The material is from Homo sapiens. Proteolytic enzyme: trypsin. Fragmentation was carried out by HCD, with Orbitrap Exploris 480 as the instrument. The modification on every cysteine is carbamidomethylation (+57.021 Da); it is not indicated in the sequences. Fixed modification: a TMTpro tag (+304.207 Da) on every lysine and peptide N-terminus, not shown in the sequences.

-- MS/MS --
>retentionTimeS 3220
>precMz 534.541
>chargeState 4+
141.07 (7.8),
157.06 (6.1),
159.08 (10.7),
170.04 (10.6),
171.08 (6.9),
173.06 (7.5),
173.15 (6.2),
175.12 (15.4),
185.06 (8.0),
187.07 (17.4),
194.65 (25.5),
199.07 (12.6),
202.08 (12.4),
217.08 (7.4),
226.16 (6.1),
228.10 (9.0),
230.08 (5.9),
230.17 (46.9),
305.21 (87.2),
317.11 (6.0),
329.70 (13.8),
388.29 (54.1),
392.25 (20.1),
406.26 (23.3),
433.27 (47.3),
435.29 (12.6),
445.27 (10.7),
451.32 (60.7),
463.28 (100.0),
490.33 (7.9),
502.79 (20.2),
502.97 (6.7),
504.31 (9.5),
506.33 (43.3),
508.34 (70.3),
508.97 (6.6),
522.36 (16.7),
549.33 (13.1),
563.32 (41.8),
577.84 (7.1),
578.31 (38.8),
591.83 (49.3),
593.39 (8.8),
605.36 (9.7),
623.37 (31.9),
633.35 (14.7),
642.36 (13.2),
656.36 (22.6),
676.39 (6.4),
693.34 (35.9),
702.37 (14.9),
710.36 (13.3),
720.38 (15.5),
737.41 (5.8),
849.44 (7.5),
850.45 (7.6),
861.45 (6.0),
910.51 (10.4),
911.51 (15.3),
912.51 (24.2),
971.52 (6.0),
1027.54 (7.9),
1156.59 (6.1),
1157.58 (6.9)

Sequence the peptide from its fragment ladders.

For the precursor at m/z 534.541 in charge state 4+, the neutral mass is 2134.135 Da.

y series | from C-terminus | start H2O + H+ (19.018):
y1 451.32: +432.30 = K(+304.21)
y2 508.34: +57.02 = G
y3 623.37: +115.03 = D
y4 737.41: +114.04 = N
Step from the final y ion to the whole peptide (MH+): 1397.73 = a gap (residues unknown)

Start at 1.007 (a proton) and follow the b series from the N-terminus:
b1 406.26: +405.25 = T with the terminal +304.21
b2 463.28: +57.02 = G
b3 578.31: +115.03 = D
b4 693.34: +115.03 = D

Joining the ladders at b 693.34 and y 737.41: 705.40 = a gap (residues unknown)

The steps fix TGDD<705.40>NDGK, where a mass stands for residues that they leave open.

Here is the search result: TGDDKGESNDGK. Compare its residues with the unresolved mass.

The gap of 705.40 is K[+304.2071]GES, calculated 705.398.
Calculated mass 2134.132 Da; observed 2134.135 Da.

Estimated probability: 0.99
Peaks accounted for:
451.32 → y1
226.16 → y1++
508.34 → y2
623.37 → y3
737.41 → y4
406.26 → b1
463.28 → b2
578.31 → b3
693.34 → b4
563.32 → b5++
591.83 → b6++
656.36 → b7++
490.33 → y2-H2O
605.36 → y3-H2O
720.38 → y4-NH3
445.27 → b2-H2O
435.29 → a2
159.08 → int(GE-CO)
173.06 → int(GD)
187.07 → int(GE)
199.07 → int(ES-H2O)
202.08 → int(SN)
217.08 → int(ES)
230.08 → int(ND)
317.11 → int(SND)
305.21 → tag ion